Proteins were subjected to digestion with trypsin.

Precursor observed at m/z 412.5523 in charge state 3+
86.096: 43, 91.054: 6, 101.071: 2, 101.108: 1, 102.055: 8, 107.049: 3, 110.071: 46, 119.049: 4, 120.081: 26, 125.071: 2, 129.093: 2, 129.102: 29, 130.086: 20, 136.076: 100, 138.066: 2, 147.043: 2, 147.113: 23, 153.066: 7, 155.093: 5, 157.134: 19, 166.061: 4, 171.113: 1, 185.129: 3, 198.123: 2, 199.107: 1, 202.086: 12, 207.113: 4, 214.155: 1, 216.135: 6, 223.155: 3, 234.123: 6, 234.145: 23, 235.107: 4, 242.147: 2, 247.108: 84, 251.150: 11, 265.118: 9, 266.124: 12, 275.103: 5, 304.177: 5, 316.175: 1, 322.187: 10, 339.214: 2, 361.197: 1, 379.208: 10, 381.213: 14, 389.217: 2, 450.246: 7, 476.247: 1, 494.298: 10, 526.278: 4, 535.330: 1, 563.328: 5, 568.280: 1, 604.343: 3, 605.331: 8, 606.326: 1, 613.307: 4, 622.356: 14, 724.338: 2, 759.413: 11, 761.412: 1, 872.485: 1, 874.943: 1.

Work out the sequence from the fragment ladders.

With m/z 412.5523 and charge 3+, the precursor has a neutral mass of 1234.635 Da.

Beginning at water plus a proton (19.018), read the y ions from the C-terminus:
y1 147.113: +128.095 = K
y2 234.145: +87.032 = S
y3 381.213: +147.068 = F
y4 494.298: +113.085 = L/I
y5 622.356: +128.058 = Q
y6 759.413: +137.057 = H
Beyond the last y ion, up to the whole peptide (MH+): 476.23 = an open gap

Reading, N- to C-terminus: [476.23]HQLFSK (unresolved stretches are given as masses). L = Leu or Ile.

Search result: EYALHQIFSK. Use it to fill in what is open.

Gap 476.23 -> EYAL (476.227)
Whole peptide: calculated 1234.635 Da, measured 1234.635.

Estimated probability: 99%
Fragment ions: 86.096 imm. L/I | 101.071 imm. Q | 101.108 imm. K | 102.055 a(1)+ | 110.071 imm. H | 120.081 imm. F | 129.102 y(1)-H2O+ | 130.086 y(1)-NH3+ | 136.076 imm. Y | 147.113 y(1)+ | 157.134 int. AL-CO | 185.129 int. AL | 207.113 int. YA-CO | 216.135 y(2)-H2O+ | 223.155 int. LH-CO | 234.145 y(2)+ | 235.107 int. YA | 251.150 int. LH | 265.118 a(2)+ | 266.124 int. HQ | 275.103 b(2)-H2O+ | 322.187 int. ALH | 379.208 int. LHQ | 381.213 y(3)+ | 389.217 int. QIF | 450.246 int. ALHQ | 476.247 int. QIFS | 494.298 y(4)+ | 526.278 int. HQIF | 604.343 y(5)-H2O+ | 605.331 y(5)-NH3+ | 622.356 y(5)+ | 724.338 b(6)-H2O+ | 759.413 y(6)+